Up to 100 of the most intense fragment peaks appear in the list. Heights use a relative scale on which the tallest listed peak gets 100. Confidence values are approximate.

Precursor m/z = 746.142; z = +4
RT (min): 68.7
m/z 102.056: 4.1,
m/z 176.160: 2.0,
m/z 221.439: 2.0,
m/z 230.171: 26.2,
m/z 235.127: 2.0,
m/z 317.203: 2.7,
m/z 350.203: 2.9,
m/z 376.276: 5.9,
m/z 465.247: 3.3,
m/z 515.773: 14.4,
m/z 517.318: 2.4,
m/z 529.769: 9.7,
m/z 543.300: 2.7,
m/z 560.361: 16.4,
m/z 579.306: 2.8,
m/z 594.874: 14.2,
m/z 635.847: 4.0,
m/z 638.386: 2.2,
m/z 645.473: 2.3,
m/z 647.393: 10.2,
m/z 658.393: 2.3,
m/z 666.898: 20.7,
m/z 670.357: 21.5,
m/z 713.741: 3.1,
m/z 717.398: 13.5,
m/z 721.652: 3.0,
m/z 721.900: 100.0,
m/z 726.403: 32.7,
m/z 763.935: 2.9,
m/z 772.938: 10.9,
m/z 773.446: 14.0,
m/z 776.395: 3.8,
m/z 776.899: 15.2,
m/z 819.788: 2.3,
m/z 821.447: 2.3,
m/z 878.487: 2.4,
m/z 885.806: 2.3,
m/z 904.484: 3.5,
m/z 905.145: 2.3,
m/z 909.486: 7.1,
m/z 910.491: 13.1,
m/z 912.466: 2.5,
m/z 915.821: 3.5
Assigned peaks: 376.276 is y1+; 560.361 is y3+; 647.393 is y4+; 594.874 is y7++; 638.386 is y8++; 666.898 is y9++; 772.938 is y11++; 317.203 is b1+; 543.300 is b3+; 350.203 is b4++; 465.247 is b6++; 529.769 is b7++; 579.306 is b8++; 635.847 is b9++; 763.935 is y11-H2O++; 912.466 is b6-NH3+; 670.357 is b10-H3PO4++; 776.395 is b12-H3PO4++; 721.652 is parent-H3PO4++++; 102.056 is imm(E); 230.171 is whole tag; 773.446 is y11++ 13C
ID: [TMT6plex]-SPERTEEVLS[Phospho]PDGSPSK[TMT6plex]SPSK[TMT6plex] - 0.99
Modified residues: a TMT 6/10/11-plex tag on the N-terminus, phosphorylation on S10, a TMT 6/10/11-plex tag on K17 and a TMT 6/10/11-plex tag on K21
Formula: C116[13C]12H213N29[15N]3O46P
Monoisotopic mass: 2980.5363 Da
Share of listed intensity explained: 45%
Bond coverage: 14 of 20
Protein: Gamma-adducin (Add3, Q9QYB5)
Protein positions: 664-684
Taxon: Mus musculus
Precursor neutral mass: 2980.539 Da
Residues the ladder does not order: P2-E3, T5-E6, P11-D12, P15-K17, P19-S20

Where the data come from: Material from Mus musculus was analysed. Sample details: method: TMT labelled, phosphopeptide enrichment, LC-MS/MS. Peptides were generated by digestion with trypsin. Peptide fragmentation: HCD.